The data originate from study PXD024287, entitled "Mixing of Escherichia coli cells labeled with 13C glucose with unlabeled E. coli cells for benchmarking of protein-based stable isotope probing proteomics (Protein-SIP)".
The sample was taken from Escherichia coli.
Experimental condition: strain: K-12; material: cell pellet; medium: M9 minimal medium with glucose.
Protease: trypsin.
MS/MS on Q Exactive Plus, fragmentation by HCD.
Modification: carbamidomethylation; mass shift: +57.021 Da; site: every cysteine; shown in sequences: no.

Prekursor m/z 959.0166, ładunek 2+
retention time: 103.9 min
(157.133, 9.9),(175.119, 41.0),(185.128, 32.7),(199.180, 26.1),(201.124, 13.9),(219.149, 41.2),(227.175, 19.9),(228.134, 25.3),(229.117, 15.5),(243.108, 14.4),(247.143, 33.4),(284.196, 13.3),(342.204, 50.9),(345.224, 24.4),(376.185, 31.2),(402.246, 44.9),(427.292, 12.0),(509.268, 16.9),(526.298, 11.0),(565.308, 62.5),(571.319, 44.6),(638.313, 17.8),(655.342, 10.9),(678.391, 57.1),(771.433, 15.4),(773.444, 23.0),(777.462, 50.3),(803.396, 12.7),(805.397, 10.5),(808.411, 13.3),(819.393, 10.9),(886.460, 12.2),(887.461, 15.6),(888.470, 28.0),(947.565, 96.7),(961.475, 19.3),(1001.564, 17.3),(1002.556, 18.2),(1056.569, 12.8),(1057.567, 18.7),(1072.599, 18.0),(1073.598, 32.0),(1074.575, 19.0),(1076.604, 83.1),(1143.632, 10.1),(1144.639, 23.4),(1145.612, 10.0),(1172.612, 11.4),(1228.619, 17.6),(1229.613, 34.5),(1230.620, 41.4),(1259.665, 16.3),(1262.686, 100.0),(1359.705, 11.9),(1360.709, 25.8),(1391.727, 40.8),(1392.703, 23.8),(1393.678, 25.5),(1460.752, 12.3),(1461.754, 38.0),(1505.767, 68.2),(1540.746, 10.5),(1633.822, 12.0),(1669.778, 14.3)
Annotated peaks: 175.119 (y1); 345.224 (y3); 402.246 (y4); 565.308 (y5); 678.391 (y6); 777.462 (y7); 947.565 (y9); 1076.604 (y10); 1262.686 (y11); 1391.727 (y12); 1505.767 (y13); 1633.822 (y14); 185.128 (b2); 284.196 (b3); 526.298 (b5); 655.342 (b6); 808.411 (y14-H2O²⁺); 509.268 (b5-NH3); 638.313 (b6-NH3); 157.133 (a2); 228.134 (internal VQ); 243.108 (internal QN)
Call: LAVQNEWEGLVIYGAVR (99%)
Share of listed intensity explained: 49%
Cleavages seen: 13 of 16
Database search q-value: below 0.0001
Taxon: Escherichia coli